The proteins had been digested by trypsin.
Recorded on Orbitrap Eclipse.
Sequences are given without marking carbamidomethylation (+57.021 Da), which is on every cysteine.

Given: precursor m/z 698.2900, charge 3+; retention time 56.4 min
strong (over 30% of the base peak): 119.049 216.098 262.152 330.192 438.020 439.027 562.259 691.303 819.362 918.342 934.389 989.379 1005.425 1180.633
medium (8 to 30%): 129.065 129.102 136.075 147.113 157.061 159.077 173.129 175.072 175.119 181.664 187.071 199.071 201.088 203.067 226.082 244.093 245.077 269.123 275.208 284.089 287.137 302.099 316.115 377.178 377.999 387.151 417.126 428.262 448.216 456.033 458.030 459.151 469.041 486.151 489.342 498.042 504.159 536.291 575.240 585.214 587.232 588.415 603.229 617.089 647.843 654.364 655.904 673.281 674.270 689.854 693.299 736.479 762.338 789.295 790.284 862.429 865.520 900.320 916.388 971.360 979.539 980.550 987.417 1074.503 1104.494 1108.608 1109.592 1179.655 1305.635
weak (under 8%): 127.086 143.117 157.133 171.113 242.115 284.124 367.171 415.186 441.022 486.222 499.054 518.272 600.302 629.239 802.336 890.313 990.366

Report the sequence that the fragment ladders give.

The 3+ precursor ion, m/z 698.2900, has neutral mass 2091.848 Da.

Stepping through the y ions from the C-terminus, beginning from water plus a proton (19.018):
y1 175.119: +156.101 = R
y2 262.152: +87.033 = S
y3 377.178: +115.026 = D
y4 448.216: +71.038 = A
y5 562.259: +114.043 = N
y6 691.303: +129.044 = E
y7 762.338: +71.035 = A
y8 819.362: +57.024 = G
y9 934.389: +115.027 = D
y10 1005.425: +71.036 = A
y11 1104.494: +99.069 = V
How far from the last y ion to MH+? 988.36 = residues not identified by this step

Reading from the N-terminal end, the b series starts at a proton (1.007):
b2 203.067: +202.060 = tentatively A + M, or D + S, order unknown
b(n) 504.159: +301.092 = tentatively D + W, order unknown
b(n) 603.229: +99.070 = V
b(n) 674.270: +71.041 = A
b(n) 789.295: +115.025 = D
b(n) 918.342: +129.047 = E
b(n) 989.379: +71.037 = A

Putting the steps together: <202.060><301.092>VADEAVADGAENADSR. This is not a full sequence.

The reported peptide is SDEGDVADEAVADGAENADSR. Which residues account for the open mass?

202.060: SD, 202.059 by calculation
301.092: EGD, 301.091 by calculation
Calculated mass 2091.846 Da; observed 2091.848 Da.

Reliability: secure, 99%
What each peak is:
GA internal 129.07
VA-CO internal 143.12
EG-CO internal 159.08
VA internal 171.11
a(2)+ 175.07
y(1)+ 175.12
EG internal 187.07
EA internal 201.09
b(2)+ 203.07
y(4)-NH3++ 216.10
EN-H2O internal 226.08
EN internal 244.09
DE internal 245.08
y(2)+ 262.15
DEG-H2O internal 284.09
DEG internal 302.10
ADE internal 316.12
y(3)+ 377.18
ADEA internal 387.15
VADE internal 415.19
DEGD internal 417.13
y(4)+ 448.22
b(5)-H2O+ 486.15
b(5)+ 504.16
y(5)+ 562.26
b(6)-H2O+ 585.21
b(6)+ 603.23
b(7)+ 674.27
y(6)+ 691.30
y(7)+ 762.34
b(8)+ 789.30
y(8)-NH3+ 802.34
y(8)+ 819.36
b(9)-H2O+ 900.32
b(9)+ 918.34
y(9)+ 934.39
b(10)-H2O+ 971.36
y(10)-H2O+ 987.42
b(10)+ 989.38
y(10)+ 1005.43
y(11)+ 1104.49